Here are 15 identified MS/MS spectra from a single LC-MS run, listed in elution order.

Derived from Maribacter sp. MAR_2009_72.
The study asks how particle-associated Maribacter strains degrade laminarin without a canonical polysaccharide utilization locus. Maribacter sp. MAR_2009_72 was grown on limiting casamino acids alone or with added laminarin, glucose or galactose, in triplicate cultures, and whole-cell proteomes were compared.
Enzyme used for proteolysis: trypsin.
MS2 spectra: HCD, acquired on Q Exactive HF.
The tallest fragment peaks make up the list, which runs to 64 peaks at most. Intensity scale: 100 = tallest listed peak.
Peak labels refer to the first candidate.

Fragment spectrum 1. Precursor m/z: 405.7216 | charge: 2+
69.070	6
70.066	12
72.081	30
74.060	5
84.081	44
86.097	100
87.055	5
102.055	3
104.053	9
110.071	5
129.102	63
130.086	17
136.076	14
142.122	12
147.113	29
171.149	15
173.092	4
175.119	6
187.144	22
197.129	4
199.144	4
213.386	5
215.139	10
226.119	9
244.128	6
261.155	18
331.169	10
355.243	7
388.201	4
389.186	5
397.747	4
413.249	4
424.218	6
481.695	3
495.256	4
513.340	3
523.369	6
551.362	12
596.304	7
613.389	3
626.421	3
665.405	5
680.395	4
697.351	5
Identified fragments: 147.113 is y1+ +K, 261.155 is y2+ +N, 424.218 is y3+ +Y, 495.256 is y4+ +A, 596.304 is y5+ +T, 697.351 is y6+ +T, 215.139 is b2+ +IT, 129.102 is y1-H2O+, 130.086 is y1-NH3+, 244.128 is y2-NH3+, 197.129 is b2-H2O+, 187.144 is a2+, 173.092 is TA internal, 74.060 is immonium T, 84.081 is immonium K-NH3, 86.097 is immonium L/I, 87.055 is immonium N, 136.076 is immonium Y
ID: ITTAYNK
Match probability: 0.99
Cleavages seen: 6 of 6
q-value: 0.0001
Neutral mass: 809.429 Da
Order taken from the database: none

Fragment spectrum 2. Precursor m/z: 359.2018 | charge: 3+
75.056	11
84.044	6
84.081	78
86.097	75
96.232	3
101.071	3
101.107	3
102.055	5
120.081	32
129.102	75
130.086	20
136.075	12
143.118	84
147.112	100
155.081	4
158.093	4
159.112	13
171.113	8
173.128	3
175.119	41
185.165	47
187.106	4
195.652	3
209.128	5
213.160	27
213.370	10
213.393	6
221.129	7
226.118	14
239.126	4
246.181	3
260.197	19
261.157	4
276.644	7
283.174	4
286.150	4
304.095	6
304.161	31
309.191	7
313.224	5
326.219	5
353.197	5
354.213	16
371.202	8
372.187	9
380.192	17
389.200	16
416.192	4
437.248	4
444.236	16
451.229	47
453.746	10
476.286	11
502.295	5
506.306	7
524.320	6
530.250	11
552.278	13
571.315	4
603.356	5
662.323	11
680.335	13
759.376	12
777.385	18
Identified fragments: 175.119 is y1+ +R, 304.161 is y2+ +E, 451.229 is y3+ +F, 226.118 is y3++, 552.278 is y4+ +T, 276.644 is y4++, 680.335 is y6+ +GA, 777.385 is y7+ +P, 389.200 is y7++, 171.113 is b2+ +GI, 524.320 is b6+, 158.093 is y1-NH3+, 286.150 is y2-H2O+, 662.323 is y6-H2O+, 759.376 is y7-H2O+, 380.192 is y7-H2O++, 444.236 is y8-H2O++, 506.306 is b6-H2O+, 143.118 is a2+, 353.197 is precursor-H2O+++, 155.081 is PG internal, 283.174 is KPG internal, 354.213 is KPGA internal, 84.044 is immonium E-H2O, 84.081 is immonium K-NH3, 86.097 is immonium L/I, 101.107 is immonium K, 102.055 is immonium E, 120.081 is immonium F
ID: GIKPGATFER
Match probability: 0.99
Cleavages seen: 7 of 9
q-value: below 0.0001
Neutral mass: 1074.584 Da
Order taken from the database: G1-I2, G5-A6

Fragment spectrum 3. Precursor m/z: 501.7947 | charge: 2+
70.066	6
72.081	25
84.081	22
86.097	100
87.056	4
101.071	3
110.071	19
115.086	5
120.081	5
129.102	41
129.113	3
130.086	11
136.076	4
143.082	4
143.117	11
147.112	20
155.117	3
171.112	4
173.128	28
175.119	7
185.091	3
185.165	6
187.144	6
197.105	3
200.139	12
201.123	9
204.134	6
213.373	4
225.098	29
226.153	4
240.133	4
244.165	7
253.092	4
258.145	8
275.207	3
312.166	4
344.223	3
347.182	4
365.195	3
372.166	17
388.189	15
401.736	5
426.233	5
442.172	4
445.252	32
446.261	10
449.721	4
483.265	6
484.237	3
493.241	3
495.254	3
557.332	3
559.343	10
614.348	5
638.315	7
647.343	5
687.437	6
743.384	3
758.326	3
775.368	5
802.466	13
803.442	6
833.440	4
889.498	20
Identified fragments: 147.112 is y1+ +K, 446.261 is y4+ +GIE, 559.343 is y5+ +L, 687.437 is y6+ +K, 344.223 is y6++, 802.466 is y7+ +D, 401.736 is y7++, 889.498 is y8+ +S, 445.252 is y8++, 201.123 is b2+ +IS, 557.332 is b5+ +DKL, 614.348 is b6+ +G, 129.102 is y1-H2O+, 130.086 is y1-NH3+, 258.145 is y2-H2O+, 426.233 is b4-H2O+, 173.128 is a2+, 143.117 is LG-CO internal, 171.112 is LG internal, 84.081 is immonium K-NH3, 86.097 is immonium L/I
ID: ISDKLGIEK
Match probability: 0.99
Cleavages seen: 7 of 8
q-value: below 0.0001
Neutral mass: 1001.575 Da
Order taken from the database: I7-E8

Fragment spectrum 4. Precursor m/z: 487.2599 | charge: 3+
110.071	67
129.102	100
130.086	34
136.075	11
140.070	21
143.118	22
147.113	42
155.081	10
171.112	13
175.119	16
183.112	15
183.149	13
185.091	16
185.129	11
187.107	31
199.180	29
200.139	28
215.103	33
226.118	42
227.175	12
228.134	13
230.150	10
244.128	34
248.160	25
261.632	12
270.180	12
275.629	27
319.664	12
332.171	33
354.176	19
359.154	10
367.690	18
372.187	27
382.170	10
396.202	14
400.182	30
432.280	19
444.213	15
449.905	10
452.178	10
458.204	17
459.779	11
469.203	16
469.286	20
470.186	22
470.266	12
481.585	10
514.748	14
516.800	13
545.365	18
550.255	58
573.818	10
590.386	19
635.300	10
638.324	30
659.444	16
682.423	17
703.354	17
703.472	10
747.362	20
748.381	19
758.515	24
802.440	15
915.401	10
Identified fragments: 147.113 is y1+ +K, 248.160 is y2+ +T, 432.280 is y4+ +AL, 545.365 is y5+ +L, 682.423 is y6+ +H, 459.779 is y8++ +HV, 516.800 is y9++ +N, 573.818 is y10++ +N, 915.401 is b8+, 458.204 is b8++, 514.748 is b9++ +L, 129.102 is y1-H2O+, 130.086 is y1-NH3+, 230.150 is y2-H2O+, 185.091 is a2+, 481.585 is precursor-NH3+++, 110.071 is immonium H
ID: [Gln->pyro-Glu]-QTTNNHVHLALTK
Match probability: 0.85
Runners-up: [Gln->pyro-Glu]-QTTNNHVHIALTK - 0.15
Leucine and isoleucine cannot be told apart here.
Cleavages seen: 8 of 12
Neutral mass: 1458.758 Da
Order taken from the database: Q1-T3, H6-V7, A10-L11

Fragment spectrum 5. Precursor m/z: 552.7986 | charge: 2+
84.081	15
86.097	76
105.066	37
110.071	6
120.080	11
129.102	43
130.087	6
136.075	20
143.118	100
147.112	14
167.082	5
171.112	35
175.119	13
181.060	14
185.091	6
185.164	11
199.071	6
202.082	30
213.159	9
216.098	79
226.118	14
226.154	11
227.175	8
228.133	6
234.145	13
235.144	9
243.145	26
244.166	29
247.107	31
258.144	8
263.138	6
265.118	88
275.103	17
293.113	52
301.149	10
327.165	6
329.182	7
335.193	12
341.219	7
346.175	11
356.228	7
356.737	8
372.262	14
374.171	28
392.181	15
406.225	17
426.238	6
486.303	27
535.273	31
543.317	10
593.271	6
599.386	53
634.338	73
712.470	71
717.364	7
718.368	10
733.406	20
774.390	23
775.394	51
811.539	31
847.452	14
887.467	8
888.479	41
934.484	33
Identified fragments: 147.112 is y1+ +K, 234.145 is y2+ +S, 335.193 is y3+ +T, 406.225 is y4+ +A, 535.273 is y5+ +E, 634.338 is y6+ +V, 733.406 is y7+ +V, 847.452 is y8+ +N, 934.484 is y9+ +S, 171.112 is b2+ +GI, 258.144 is b3+ +S, 129.102 is y1-H2O+, 130.087 is y1-NH3+, 143.118 is a2+, 301.149 is SNV internal, 84.081 is immonium K-NH3, 86.097 is immonium L/I
ID: GISNVVEATSK
Match probability: 0.99
Cleavages seen: 9 of 10
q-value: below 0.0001
Neutral mass: 1103.583 Da
Order taken from the database: G1-I2
Likely interfering peptide: EYVLLNKPK, charge 2, m/z 552.33; its peaks: 244.166 is y2+, 293.113 is b2+, 372.262 is y3+, 392.181 is b3+, 486.303 is y4+, 599.386 is y5+, 712.470 is y6+, 811.539 is y7+

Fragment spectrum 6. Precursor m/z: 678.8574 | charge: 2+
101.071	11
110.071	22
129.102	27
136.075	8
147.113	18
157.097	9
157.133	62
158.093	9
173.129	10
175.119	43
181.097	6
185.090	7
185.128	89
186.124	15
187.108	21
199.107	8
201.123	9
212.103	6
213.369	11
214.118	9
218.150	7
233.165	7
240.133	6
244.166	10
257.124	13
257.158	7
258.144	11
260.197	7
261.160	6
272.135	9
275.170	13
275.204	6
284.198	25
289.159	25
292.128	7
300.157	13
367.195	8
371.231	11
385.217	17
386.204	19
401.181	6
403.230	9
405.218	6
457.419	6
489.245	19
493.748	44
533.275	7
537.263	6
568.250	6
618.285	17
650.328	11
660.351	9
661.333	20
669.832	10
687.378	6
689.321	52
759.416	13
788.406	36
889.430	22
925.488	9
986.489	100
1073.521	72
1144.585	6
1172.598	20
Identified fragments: 175.119 is y1+ +R, 489.245 is y4+ +GQE, 618.285 is y5+ +E, 689.321 is y6+ +A, 889.430 is y8+ +TV, 986.489 is y9+ +P, 493.748 is y9++, 1073.521 is y10+ +S, 537.263 is y10++, 1172.598 is y11+ +V, 185.128 is b2+ +AI, 284.198 is b3+ +V, 371.231 is b4+ +S, 925.488 is b10+, 158.093 is y1-NH3+, 157.133 is a2+, 157.097 is SP-CO internal, 173.129 is TV-CO internal, 181.097 is PT-H2O internal, 185.090 is SP internal, 187.108 is VS internal, 199.107 is PT internal, 201.123 is TV internal, 300.157 is VAE internal, 101.071 is immonium Q
ID: AIVSPTVAEGQER
Match probability: 0.99
Cleavages seen: 9 of 12
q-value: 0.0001
Neutral mass: 1355.700 Da
Order taken from the database: A1-I2, T6-V7, Q11-E12

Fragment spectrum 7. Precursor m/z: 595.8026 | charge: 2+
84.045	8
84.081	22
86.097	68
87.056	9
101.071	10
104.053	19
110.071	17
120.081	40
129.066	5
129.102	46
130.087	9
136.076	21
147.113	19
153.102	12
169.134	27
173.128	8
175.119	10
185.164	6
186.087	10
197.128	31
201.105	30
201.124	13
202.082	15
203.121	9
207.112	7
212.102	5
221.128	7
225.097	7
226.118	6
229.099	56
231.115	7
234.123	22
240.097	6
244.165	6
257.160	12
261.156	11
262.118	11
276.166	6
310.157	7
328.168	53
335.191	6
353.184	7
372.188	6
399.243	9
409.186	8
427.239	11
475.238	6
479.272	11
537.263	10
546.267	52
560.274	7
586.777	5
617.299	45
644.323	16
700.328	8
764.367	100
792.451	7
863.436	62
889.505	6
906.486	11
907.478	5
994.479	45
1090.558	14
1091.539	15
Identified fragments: 175.119 is y1+ +R, 560.274 is y5+, 617.299 is y6+ +G, 764.367 is y7+ +F, 863.436 is y8+ +V, 994.479 is y9+ +M, 1091.539 is y10+ +P, 546.267 is y10++, 197.128 is b2+ +VP, 328.168 is b3+ +M, 427.239 is b4+ +V, 537.263 is y10-H2O++, 310.157 is b3-H2O+, 169.134 is a2+, 399.243 is a4+, 201.105 is PM-CO internal, 202.082 is NS internal, 203.121 is MV-CO internal, 229.099 is PM internal, 231.115 is MV internal, 475.238 is PMVF internal, 87.056 is immonium N, 104.053 is immonium M, 120.081 is immonium F
ID: VPMVFGNSSPR
Match probability: 0.99
Cleavages seen: 7 of 10
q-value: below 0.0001
Neutral mass: 1189.591 Da
Order taken from the database: N7-P10

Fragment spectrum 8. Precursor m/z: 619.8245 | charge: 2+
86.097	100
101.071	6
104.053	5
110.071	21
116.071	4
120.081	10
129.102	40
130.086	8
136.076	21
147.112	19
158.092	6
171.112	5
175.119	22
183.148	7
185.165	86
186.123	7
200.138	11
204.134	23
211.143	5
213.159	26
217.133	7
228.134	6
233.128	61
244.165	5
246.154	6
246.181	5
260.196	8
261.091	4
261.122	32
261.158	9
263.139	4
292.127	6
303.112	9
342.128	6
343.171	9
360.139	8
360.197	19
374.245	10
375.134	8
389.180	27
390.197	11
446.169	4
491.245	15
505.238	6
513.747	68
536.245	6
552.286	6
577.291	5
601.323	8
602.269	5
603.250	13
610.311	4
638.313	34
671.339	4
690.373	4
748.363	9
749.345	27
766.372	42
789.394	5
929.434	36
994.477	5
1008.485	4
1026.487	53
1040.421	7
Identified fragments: 147.112 is y1+ +K, 204.134 is y2+ +G, 390.197 is y4+ +GE, 491.245 is y5+ +T, 638.313 is y6+ +F, 766.372 is y7+ +Q, 929.434 is y8+ +Y, 1026.487 is y9+ +P, 513.747 is y9++, 213.159 is b2+ +IV, 129.102 is y1-H2O+, 130.086 is y1-NH3+, 186.123 is y2-H2O+, 748.363 is y7-H2O+, 749.345 is y7-NH3+, 1008.485 is y9-H2O+, 505.238 is y9-NH3++, 185.165 is a2+, 233.128 is PY-CO internal, 261.122 is PY internal, 292.127 is YQ internal, 389.180 is PYQ internal, 536.245 is PYQF internal, 86.097 is immonium L/I, 101.071 is immonium Q, 120.081 is immonium F, 136.076 is immonium Y
ID: IVPYQFTGEGK
Match probability: 0.99
Cleavages seen: 8 of 10
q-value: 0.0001
Neutral mass: 1237.634 Da
Order taken from the database: I1-V2, G8-E9

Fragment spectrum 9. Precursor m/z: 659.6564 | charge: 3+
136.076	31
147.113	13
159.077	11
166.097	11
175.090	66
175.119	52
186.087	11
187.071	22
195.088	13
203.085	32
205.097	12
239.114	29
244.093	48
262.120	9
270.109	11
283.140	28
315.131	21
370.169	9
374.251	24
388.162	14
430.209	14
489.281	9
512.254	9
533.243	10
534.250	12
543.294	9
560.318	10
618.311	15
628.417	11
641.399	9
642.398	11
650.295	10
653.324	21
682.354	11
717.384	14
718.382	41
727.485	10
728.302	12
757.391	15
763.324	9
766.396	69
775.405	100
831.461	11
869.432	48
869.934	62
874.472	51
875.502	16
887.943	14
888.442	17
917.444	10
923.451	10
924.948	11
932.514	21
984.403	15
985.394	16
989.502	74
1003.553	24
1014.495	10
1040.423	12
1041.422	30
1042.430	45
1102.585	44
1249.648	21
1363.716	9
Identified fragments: 175.119 is y1+ +R, 374.251 is y3+ +AK, 489.281 is y4+ +D, 560.318 is y5+ +A, 718.382 is y7+ +GT, 775.405 is y8+ +G, 874.472 is y9+ +V, 989.502 is y10+ +D, 1102.585 is y11+ +L, 1249.648 is y12+ +F, 682.354 is y13++ +N, 766.396 is y15++ +PA, 887.943 is y18++ +GGE, 923.451 is y19++ +A, 203.085 is b2+ +MA, 728.302 is b8+, 543.294 is y5-NH3+, 757.391 is y8-H2O+, 175.090 is a2+, 159.077 is GT internal, 186.087 is AN internal, 187.071 is GE internal, 244.093 is GGE internal, 262.120 is NF internal, 283.140 is PAN internal, 315.131 is AGGE internal, 430.209 is PANF internal, 888.442 is y18++ isotope
ID: MAGGEPANFLDVGGTADAKR
Match probability: 0.99
Cleavages seen: 14 of 19
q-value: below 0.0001
Neutral mass: 1975.947 Da
Order taken from the database: G3-E5, P6-A7, G14-T15, A18-K19

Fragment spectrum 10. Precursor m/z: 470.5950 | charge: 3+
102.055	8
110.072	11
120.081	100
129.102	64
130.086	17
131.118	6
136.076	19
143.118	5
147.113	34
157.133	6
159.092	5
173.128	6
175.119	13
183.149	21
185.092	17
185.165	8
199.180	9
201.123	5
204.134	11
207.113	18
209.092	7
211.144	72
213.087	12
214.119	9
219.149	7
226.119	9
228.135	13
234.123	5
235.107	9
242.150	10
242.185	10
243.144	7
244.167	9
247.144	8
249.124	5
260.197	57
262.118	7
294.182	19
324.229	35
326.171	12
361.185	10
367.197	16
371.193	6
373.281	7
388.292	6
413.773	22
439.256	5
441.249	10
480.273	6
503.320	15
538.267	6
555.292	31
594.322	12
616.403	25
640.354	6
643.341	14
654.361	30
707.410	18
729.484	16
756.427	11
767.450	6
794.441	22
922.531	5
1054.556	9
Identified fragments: 147.113 is y1+ +K, 294.182 is y2+ +F, 441.249 is y3+ +F, 555.292 is y4+ +N, 654.361 is y5+ +V, 767.450 is y6+ +L, 1054.556 is y9+ +SEA, 228.135 is b2+ +LN, 643.341 is b6+, 756.427 is b7+ +L, 129.102 is y1-H2O+, 130.086 is y1-NH3+, 538.267 is y4-NH3+, 361.185 is VNF internal, 102.055 is immonium E, 120.081 is immonium F
ID: LNKSEALVNFFK
Match probability: 0.90
Cleavages seen: 8 of 11
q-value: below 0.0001
Neutral mass: 1408.763 Da
Order taken from the database: L1-N2, S4-A6

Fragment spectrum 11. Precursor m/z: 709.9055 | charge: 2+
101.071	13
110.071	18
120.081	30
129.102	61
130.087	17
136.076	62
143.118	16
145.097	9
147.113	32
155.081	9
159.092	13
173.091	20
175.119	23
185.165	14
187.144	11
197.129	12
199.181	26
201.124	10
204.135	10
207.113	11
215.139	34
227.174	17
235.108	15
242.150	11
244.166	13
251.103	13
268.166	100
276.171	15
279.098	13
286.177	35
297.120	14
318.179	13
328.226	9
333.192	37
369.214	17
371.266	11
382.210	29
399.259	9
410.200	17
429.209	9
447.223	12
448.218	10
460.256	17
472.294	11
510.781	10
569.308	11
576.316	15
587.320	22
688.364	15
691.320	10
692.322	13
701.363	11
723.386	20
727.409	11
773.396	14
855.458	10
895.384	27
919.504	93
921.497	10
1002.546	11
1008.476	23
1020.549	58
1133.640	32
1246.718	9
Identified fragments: 147.113 is y1+ +K, 333.192 is y2+ +W, 448.218 is y3+ +D, 576.316 is y4+ +K, 723.386 is y5+ +F, 919.504 is y7+ +PV, 460.256 is y7++, 1020.549 is y8+ +T, 510.781 is y8++, 1133.640 is y9+ +I, 1246.718 is y10+ +I, 173.091 is b2+ +AT, 286.177 is b3+ +I, 399.259 is b4+ +I, 129.102 is y1-H2O+, 130.087 is y1-NH3+, 1002.546 is y8-H2O+, 155.081 is b2-H2O+, 268.166 is b3-H2O+, 145.097 is a2+, 371.266 is a4+, 187.144 is TI-CO internal, 197.129 is PV internal, 199.181 is II-CO internal, 215.139 is TI internal, 227.174 is II internal, 276.171 is FK internal, 328.226 is TII internal, 472.294 is PVFK internal, 587.320 is PVFKD internal, 773.396 is PVFKDW internal, 120.081 is immonium F, 159.092 is immonium W
ID: ATIITPVFKDWK
Match probability: 0.99
Cleavages seen: 9 of 11
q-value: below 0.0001
Neutral mass: 1417.796 Da
Order taken from the database: A1-T2, P6-V7

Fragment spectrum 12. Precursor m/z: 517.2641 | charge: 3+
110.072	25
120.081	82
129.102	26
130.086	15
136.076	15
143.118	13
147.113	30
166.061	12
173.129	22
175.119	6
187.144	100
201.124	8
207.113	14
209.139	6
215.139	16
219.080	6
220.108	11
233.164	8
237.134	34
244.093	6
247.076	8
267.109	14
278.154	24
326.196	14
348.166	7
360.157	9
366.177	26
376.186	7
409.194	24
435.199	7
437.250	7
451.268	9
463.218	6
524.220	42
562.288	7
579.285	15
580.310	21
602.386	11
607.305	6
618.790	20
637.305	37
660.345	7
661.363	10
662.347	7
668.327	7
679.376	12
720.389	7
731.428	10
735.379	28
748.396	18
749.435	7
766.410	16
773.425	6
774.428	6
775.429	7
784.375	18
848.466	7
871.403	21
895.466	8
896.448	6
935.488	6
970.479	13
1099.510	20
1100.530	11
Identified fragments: 147.113 is y1+ +K, 278.154 is y2+ +M, 409.194 is y3+ +M, 524.220 is y4+ +D, 637.305 is y5+ +L, 784.375 is y6+ +F, 871.403 is y7+ +S, 970.479 is y8+ +V, 1099.510 is y9+ +E, 618.790 is y10++ +H, 668.327 is y11++ +V, 215.139 is b2+ +TL, 451.268 is b4+ +VH, 580.310 is b5+ +E, 679.376 is b6+ +V, 766.410 is b7+ +S, 129.102 is y1-H2O+, 130.086 is y1-NH3+, 661.363 is b6-H2O+, 748.396 is b7-H2O+, 895.466 is b8-H2O+, 187.144 is a2+, 209.139 is VH-CO internal, 219.080 is DM-CO internal, 237.134 is VH internal, 247.076 is DM internal, 267.109 is HE internal, 348.166 is VHE-H2O internal, 360.157 is LDM internal, 366.177 is VHE internal, 376.186 is FLD internal, 463.218 is EVSF internal, 110.072 is immonium H, 120.081 is immonium F
ID: TLVHEVSFLDMMK
Match probability: 0.99
Cleavages seen: 11 of 12
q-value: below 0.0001
Neutral mass: 1548.770 Da
Order taken from the database: T1-L2
Likely interfering peptide: DKLYSLVEASALIK, charge 3, m/z 517.30; its peaks: 602.386 is y6+, 607.305 is b5+, 720.389 is b6+, 731.428 is y7+

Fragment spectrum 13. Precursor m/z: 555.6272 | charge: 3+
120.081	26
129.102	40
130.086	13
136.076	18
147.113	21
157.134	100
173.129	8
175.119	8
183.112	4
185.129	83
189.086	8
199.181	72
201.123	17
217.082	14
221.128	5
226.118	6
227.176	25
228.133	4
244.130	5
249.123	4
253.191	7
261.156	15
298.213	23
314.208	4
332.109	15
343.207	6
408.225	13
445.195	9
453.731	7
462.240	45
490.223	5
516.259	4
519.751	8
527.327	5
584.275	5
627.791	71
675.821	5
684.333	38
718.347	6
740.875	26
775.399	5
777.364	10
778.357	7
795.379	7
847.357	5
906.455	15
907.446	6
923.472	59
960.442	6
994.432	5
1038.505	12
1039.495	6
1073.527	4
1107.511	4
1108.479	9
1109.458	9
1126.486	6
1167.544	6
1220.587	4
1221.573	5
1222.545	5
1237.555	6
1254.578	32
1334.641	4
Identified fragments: 147.113 is y1+ +K, 261.156 is y2+ +N, 408.225 is y3+ +F, 923.472 is y7+, 462.240 is y7++, 1038.505 is y8+ +D, 519.751 is y8++, 1167.544 is y9+ +E, 584.275 is y9++, 1254.578 is y10+ +S, 627.791 is y10++, 684.333 is y11++ +I, 740.875 is y12++ +L, 185.129 is b2+ +AL, 298.213 is b3+ +L, 129.102 is y1-H2O+, 130.086 is y1-NH3+, 244.130 is y2-NH3+, 906.455 is y7-NH3+, 453.731 is y7-NH3++, 1237.555 is y10-NH3+, 675.821 is y11-NH3++, 157.134 is a2+, 173.129 is IS-CO internal, 183.112 is IS-H2O internal, 189.086 is SE-CO internal, 199.181 is LL-CO internal, 201.123 is IS internal, 217.082 is SE internal, 227.176 is LL internal, 314.208 is LIS internal, 332.109 is SED internal, 445.195 is ISED internal, 516.259 is DPFR internal, 777.364 is PFRDFN internal, 120.081 is immonium F
ID: ALLISEDPFRDFNK
Match probability: 0.99
Cleavages seen: 9 of 13
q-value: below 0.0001
Neutral mass: 1663.860 Da
Order taken from the database: A1-L2, P8-D11

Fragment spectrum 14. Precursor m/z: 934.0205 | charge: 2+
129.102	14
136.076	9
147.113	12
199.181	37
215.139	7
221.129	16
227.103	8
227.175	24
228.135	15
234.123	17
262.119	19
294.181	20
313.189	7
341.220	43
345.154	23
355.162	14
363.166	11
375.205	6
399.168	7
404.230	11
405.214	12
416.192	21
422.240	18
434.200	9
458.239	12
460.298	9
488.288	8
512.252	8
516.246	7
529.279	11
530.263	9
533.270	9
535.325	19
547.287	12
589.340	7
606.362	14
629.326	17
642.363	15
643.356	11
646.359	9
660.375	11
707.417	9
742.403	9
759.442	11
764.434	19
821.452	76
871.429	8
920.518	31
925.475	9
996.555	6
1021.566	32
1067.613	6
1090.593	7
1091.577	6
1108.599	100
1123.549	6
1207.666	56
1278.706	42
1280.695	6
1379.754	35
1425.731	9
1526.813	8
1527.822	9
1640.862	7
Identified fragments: 147.113 is y1+ +K, 294.181 is y2+ +F, 422.240 is y3+ +Q, 535.325 is y4+ +L, 606.362 is y5+ +A, 707.417 is y6+ +T, 764.434 is y7+ +G, 821.452 is y8+ +G, 920.518 is y9+ +V, 1021.566 is y10+ +T, 1108.599 is y11+ +S, 1207.666 is y12+ +V, 1278.706 is y13+ +A, 1379.754 is y14+ +T, 1526.813 is y15+ +F, 1640.862 is y16+ +N, 227.175 is b2+ +LI, 341.220 is b3+ +N, 488.288 is b4+ +F, 589.340 is b5+ +T, 660.375 is b6+ +A, 759.442 is b7+ +V, 129.102 is y1-H2O+, 404.230 is y3-H2O+, 405.214 is y3-NH3+, 1090.593 is y11-H2O+, 1091.577 is y11-NH3+, 642.363 is b6-H2O+, 199.181 is a2+, 228.135 is IN internal, 234.123 is NF-CO internal, 262.119 is NF internal, 313.189 is ALQ internal, 345.154 is NFT-H2O internal, 363.166 is NFT internal, 375.205 is INF internal, 1527.822 is y15+ isotope
ID: LINFTAVSTVGGTALQFK
Match probability: 0.99
Cleavages seen: 16 of 17
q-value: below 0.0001
Neutral mass: 1866.026 Da
Order taken from the database: none

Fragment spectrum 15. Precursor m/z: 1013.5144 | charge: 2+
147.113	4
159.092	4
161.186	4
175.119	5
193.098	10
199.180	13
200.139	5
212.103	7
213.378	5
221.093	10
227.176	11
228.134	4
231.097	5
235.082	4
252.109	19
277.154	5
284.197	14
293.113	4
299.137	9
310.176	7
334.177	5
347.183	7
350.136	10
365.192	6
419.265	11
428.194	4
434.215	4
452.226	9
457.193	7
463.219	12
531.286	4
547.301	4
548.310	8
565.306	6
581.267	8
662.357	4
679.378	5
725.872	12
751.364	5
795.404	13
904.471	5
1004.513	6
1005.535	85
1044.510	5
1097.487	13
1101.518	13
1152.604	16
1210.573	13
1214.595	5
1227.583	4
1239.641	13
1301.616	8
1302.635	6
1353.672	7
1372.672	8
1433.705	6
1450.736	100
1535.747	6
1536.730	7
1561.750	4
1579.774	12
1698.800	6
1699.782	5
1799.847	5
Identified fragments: 175.119 is y1+ +R, 452.226 is y3+ +NY, 581.267 is y4+ +E, 795.404 is y6+ +TL, 1005.535 is y8+ +PI, 1152.604 is y9+ +F, 1239.641 is y10+ +S, 1353.672 is y11+ +N, 1450.736 is y12+ +P, 725.872 is y12++, 1579.774 is y13+ +E, 1799.847 is y15+ +GY, 227.176 is b2+ +LL, 284.197 is b3+ +G, 434.215 is y3-H2O+, 1433.705 is y12-NH3+, 1561.750 is y13-H2O+, 1101.518 is b10-NH3+, 199.180 is a2+, 1004.513 is precursor-H2O++, 193.098 is GY-CO internal, 212.103 is PN internal, 221.093 is GY internal, 293.113 is YE internal, 299.137 is PNS internal, 334.177 is LGY internal, 350.136 is GYE internal, 463.219 is LGYE internal
ID: LLGYEPNSFPITLENYR
Match probability: 0.99
Cleavages seen: 12 of 16
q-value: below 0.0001
Neutral mass: 2025.014 Da
Order taken from the database: P10-I11, T12-L13, N15-Y16